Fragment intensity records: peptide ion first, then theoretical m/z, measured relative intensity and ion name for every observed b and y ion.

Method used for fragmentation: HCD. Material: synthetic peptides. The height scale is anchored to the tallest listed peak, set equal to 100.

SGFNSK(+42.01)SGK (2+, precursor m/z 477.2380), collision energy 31
145.06 17 b2
147.11 35 y1
204.13 17 y2
291.17 29 y3
292.13 7 b3
331.68 2 y6 2+
405.21 8 y7 2+
406.17 3 b4
461.27 19 y4
548.30 54 y5
662.35 100 y6
809.42 25 y7
866.44 13 y8

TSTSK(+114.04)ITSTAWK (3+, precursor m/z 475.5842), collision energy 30
147.11 16 y1
189.09 46 b2
253.14 1 y4 2+
290.13 3 b3
310.16 2 b5 2+
333.19 32 y2
347.18 4 y6 2+
377.17 1 b4
404.23 20 y3
417.22 2 b7 2+
505.28 28 y4
524.79 12 y8 2+
568.31 13 y9 2+
592.31 78 y5
618.83 11 y10 2+
619.30 17 b5
662.35 6 y11 2+
693.36 100 y6
732.39 9 b6
806.44 35 y7
833.44 1 b7
1048.58 3 y8
1135.61 2 y9

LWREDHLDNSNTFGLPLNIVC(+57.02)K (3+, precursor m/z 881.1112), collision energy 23
307.14 18 y2
406.21 9 y3
422.24 9 y7 2+
533.26 9 b8 2+
633.80 9 b10 2+
690.82 18 b11 2+
741.34 36 b12 2+
814.88 36 b13 2+
899.93 100 b15 2+
1013.58 36 y9
1118.56 18 b19 2+
1160.65 27 y10

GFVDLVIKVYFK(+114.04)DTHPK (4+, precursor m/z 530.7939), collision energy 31
147.11 5 y1
205.10 42 b2
244.17 41 y2
304.17 4 b3
381.22 2 y3
420.22 6 y6 2+
482.27 19 y4
493.76 8 y7 2+
530.30 11 y12 3+
532.28 1 b5
567.99 19 y13 3+
575.29 10 y8 2+
597.30 17 y5
606.34 20 y14 3+
624.82 10 y9 2+
639.36 39 y15 3+
688.38 2 y16 3+
688.87 41 y10 2+
745.41 100 y11 2+
794.95 81 y12 2+
839.44 10 y6
851.49 59 y13 2+
909.00 60 y14 2+
986.51 11 y7
987.53 7 b16 2+
1149.57 14 y8
1248.64 11 y9
1376.73 3 y10

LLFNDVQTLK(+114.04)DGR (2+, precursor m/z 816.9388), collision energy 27
175.12 14 y1
227.18 43 b2
232.14 27 y2
347.17 24 y3
374.24 20 b3
573.30 10 y9 2+
589.31 41 y4
603.31 16 b5
630.32 9 y10 2+
702.38 35 b6
703.85 67 y11 2+
760.40 25 y12 2+
803.44 73 y6
931.49 100 b8
1030.56 46 y8
1145.59 33 y9
1259.63 54 y10
1406.70 41 y11

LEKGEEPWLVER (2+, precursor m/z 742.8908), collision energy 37
175.12 25 y1
243.13 7 b2
304.16 8 y2
403.23 7 y3
428.25 3 b4
516.31 7 y4
557.29 3 b5
621.83 20 y10 2+
686.34 3 b6
702.39 6 y5
799.45 100 y6
928.49 28 y7
1057.53 13 y8
1114.55 93 y9
1242.65 18 y10
1371.69 2 y11